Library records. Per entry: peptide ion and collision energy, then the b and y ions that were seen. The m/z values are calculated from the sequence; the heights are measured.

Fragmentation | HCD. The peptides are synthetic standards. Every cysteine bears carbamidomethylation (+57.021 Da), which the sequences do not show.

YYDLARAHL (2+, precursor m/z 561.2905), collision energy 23
(132.102 2.0) "y1"
(269.161 8.0) "y2"
(327.134 21.0) "b2"
(340.198 4.0) "y3"
(340.714 5.0) "y6++"
(398.227 14.0) "y7++"
(442.161 25.0) "b3"
(479.759 22.0) "y8++"
(495.743 69.0) "b8++"
(555.245 3.0) "b4"
(567.336 29.0) "y5"
(626.282 2.0) "b5"
(680.420 26.0) "y6"
(782.383 5.0) "b6"
(795.447 100.0) "y7"
(853.420 13.0) "b7"
(958.510 18.0) "y8"
(990.479 6.0) "b8"

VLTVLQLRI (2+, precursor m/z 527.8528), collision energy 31
(213.160 41.0) "b2"
(288.203 5.0) "y2"
(314.207 17.0) "b3"
(321.719 4.0) "y5++"
(371.253 2.0) "y6++"
(401.287 7.0) "y3"
(413.276 2.0) "b4"
(529.346 24.0) "y4"
(642.430 55.0) "y5"
(741.498 25.0) "y6"
(842.546 100.0) "y7"
(955.630 11.0) "y8"

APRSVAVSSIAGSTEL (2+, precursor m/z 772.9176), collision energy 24
(132.102 4.0) "y1"
(261.145 27.0) "y2"
(325.198 5.0) "b3"
(362.192 37.0) "y3"
(412.230 4.0) "b4"
(428.238 9.0) "b9++"
(449.224 9.0) "y4"
(484.780 15.0) "b10++"
(506.246 26.0) "y5"
(511.299 25.0) "b5"
(520.298 37.0) "b11++"
(548.809 38.0) "b12++"
(577.283 53.0) "y6"
(582.336 21.0) "b6"
(592.325 16.0) "b13++"
(642.849 14.0) "b14++"
(681.404 77.0) "b7"
(690.367 9.0) "y7"
(707.370 63.0) "b15++"
(737.399 6.0) "y15++"
(768.436 23.0) "b8"
(777.399 5.0) "y8"
(855.468 27.0) "b9"
(864.431 17.0) "y9"
(963.499 3.0) "y10"
(968.552 100.0) "b10"
(1034.536 3.0) "y11"
(1039.589 93.0) "b11"
(1096.611 38.0) "b12"
(1183.643 41.0) "b13"
(1284.691 28.0) "b14"

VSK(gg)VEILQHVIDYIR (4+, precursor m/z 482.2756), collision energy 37
(175.119 24.0) "y1"
(187.108 8.0) "b2"
(288.203 8.0) "y2"
(429.246 18.0) "b3"
(451.266 63.0) "y3"
(458.256 42.0) "y7++"
(522.285 5.0) "y8++"
(528.314 5.0) "b4"
(566.293 42.0) "y4"
(578.827 16.0) "y9++"
(635.369 12.0) "y10++"
(657.357 8.0) "b5"
(679.377 100.0) "y5"
(699.891 9.0) "y11++"
(749.425 12.0) "y12++"
(770.441 2.0) "b6"
(778.446 83.0) "y6"
(915.505 67.0) "y7"
(1043.563 20.0) "y8"
(1156.647 9.0) "y9"
(1269.731 2.0) "y10"

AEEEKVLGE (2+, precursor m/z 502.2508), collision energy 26
(148.060 24.0) "y1"
(201.087 98.0) "b2"
(205.082 66.0) "y2"
(318.166 10.0) "y3"
(330.130 9.0) "b3"
(402.211 2.0) "y7++"
(417.234 4.0) "y4"
(459.172 6.0) "b4"
(466.732 3.0) "y8++"
(545.329 16.0) "y5"
(587.267 5.0) "b5"
(674.372 30.0) "y6"
(686.336 19.0) "b6"
(799.420 24.0) "b7"
(803.415 100.0) "y7"
(856.441 7.0) "b8"
(932.457 5.0) "y8"